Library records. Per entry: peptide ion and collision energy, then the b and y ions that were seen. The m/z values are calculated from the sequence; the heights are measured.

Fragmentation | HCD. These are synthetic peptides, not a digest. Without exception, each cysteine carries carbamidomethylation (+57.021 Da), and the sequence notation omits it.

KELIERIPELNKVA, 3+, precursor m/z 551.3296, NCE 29
(258.14;33) b(2);
(371.23;46) b(3);
(484.31;38) b(4);
(520.32;75) y(9)^2+;
(584.84;67) y(10)^2+;
(613.36;100) b(5);
(641.38;67) y(11)^2+;
(697.92;83) y(12)^2+;
(762.44;63) y(13)^2+;
(1039.63;12) y(9);
(1168.67;21) y(10)

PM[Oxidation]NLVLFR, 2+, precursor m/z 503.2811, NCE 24
(175.12;13) y(1);
(245.10;59) b(2);
(322.19;14) y(2);
(359.14;15) b(3);
(435.27;32) y(3);
(454.75;10) y(7)^2+;
(472.22;22) b(4);
(534.34;44) y(4);
(571.29;12) b(5);
(647.42;18) y(5);
(684.37;6) b(6);
(761.47;100) y(6);
(831.44;4) b(7);
(908.50;29) y(7)

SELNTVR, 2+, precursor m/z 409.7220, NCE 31
(175.12;37) y(1);
(217.08;50) b(2);
(274.19;8) y(2);
(375.24;15) y(3);
(489.28;57) y(4);
(602.36;100) y(5);
(731.40;5) y(6)

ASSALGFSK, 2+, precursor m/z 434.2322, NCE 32
(147.11;100) y(1);
(159.08;41) b(2);
(234.14;61) y(2);
(246.11;9) b(3);
(276.16;5) y(5)^2+;
(381.21;30) y(3);
(438.23;98) y(4);
(551.32;97) y(5);
(622.36;55) y(6);
(709.39;79) y(7);
(796.42;23) y(8)

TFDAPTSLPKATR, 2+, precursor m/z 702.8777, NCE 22
(175.12;4) y(1);
(249.12;21) b(2);
(276.17;2) y(2);
(347.20;5) y(3);
(364.15;48) b(3);
(435.19;39) b(4);
(485.79;82) y(9)^2+;
(521.31;70) y(10)^2+;
(532.24;3) b(5);
(572.35;39) y(5);
(578.82;48) y(11)^2+;
(652.35;10) y(12)^2+;
(685.44;8) y(6);
(720.32;2) b(7);
(772.47;8) y(7);
(833.40;9) b(8);
(873.52;8) y(8);
(970.57;100) y(9);
(1041.61;9) y(10);
(1129.59;2) b(11);
(1156.63;22) y(11);
(1230.64;2) b(12)

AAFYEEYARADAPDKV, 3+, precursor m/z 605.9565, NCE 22
(118.09;1) y(1);
(143.08;33) b(2);
(246.18;3) y(2);
(290.15;32) b(3);
(436.24;4) y(8)^2+;
(453.21;7) b(4);
(458.26;5) y(4);
(471.75;7) y(9)^2+;
(529.30;8) y(5);
(551.25;4) b(9)^2+;
(553.29;14) y(10)^2+;
(617.81;26) y(11)^2+;
(682.33;80) y(12)^2+;
(715.36;3) y(7);
(763.86;100) y(13)^2+;
(837.39;91) y(14)^2+;
(872.91;9) y(15)^2+

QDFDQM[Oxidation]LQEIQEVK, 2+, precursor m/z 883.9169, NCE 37
(147.11;70) y(1);
(244.09;100) b(2);
(246.18;77) y(2);
(375.22;32) y(3);
(503.28;62) y(4);
(506.19;29) b(4);
(616.37;54) y(5);
(634.25;8) b(5);
(745.41;45) y(6);
(781.28;5) b(6);
(873.47;31) y(7);
(894.37;3) b(7);
(986.55;34) y(8);
(1151.47;2) b(9);
(1261.65;2) y(10);
(1376.67;2) y(11)